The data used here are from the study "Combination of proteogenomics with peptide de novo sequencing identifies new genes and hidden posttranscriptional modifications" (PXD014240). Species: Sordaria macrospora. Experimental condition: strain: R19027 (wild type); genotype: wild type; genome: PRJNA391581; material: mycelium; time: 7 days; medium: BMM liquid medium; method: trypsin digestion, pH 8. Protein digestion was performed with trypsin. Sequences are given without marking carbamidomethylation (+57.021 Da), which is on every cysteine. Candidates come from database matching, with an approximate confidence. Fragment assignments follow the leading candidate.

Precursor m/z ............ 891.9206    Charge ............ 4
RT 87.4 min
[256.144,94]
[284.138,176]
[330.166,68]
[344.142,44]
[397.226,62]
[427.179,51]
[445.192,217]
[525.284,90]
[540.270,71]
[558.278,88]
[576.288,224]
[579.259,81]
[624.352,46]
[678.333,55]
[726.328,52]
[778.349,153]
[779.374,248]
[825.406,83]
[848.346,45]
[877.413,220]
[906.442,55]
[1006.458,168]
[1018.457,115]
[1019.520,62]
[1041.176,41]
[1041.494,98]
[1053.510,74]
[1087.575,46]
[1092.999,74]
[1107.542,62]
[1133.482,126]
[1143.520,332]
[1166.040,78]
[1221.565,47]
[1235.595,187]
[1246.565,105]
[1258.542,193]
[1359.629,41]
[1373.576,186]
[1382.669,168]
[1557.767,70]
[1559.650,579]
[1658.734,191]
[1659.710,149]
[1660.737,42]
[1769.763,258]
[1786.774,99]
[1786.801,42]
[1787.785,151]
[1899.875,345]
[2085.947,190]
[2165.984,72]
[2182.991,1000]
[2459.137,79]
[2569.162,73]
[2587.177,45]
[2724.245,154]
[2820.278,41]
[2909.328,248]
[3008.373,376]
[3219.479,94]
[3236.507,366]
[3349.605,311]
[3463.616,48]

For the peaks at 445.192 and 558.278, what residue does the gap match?
The gap amounts to 113.086; the matching residue is leucine or isoleucine (L/I) at residue mass 113.084.

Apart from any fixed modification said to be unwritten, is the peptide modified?
No, there is none to report.

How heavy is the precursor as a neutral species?
(m/z − 1.00728) × 4 = 3563.653 Da.

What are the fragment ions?
ion	m/z
y(4)	576.29
y(6) +SD	778.35
y(7) +V	877.41
y(8) +E	1006.46
y(9) +H	1143.52
y(10) +D	1258.54
y(11) +D	1373.58
y(12) +W	1559.65
y(13) +V	1658.73
y(14) +Q	1786.77
y(15) +I	1899.88
y(16) +W	2085.95
y(17) +P	2182.99
y(28)	3463.62
b(3) +TDL	330.17
b(4) +D	445.19
b(5) +L	558.28
b(10)	1107.54
b(11) +Q	1235.60
b(12) +F	1382.67
y(14)-NH3	1769.76
y(17)-NH3	2165.98
y(20)-NH3	2569.16
y(22)-NH3	2820.28
b(4)-H2O	427.18
b(5)-H2O	540.27
b(8)-NH3	825.41
internal-PW-CO	256.14
internal-PW	284.14
internal-PWI	397.23
internal-PWIQ	525.28
internal-PWIQV	624.35
y(14) M+1	1787.79

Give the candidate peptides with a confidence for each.
#1 TDLDLVANHQQFPWIQVWDDHEVSDNTWR: 0.99

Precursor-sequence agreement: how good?
Theoretical m/z = 891.9196, thus error = +1.1 ppm.

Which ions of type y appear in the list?
y4, y6, y7, y8, y9, y10, y11, y12, y13, y14, y15, y16, y17 and y28.

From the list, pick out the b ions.
b3, b4, b5, b10, b11 and b12.

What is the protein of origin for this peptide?
Alkaline phosphatase (SMACR_03596, A0A8S9A3T7), residues 265 to 293.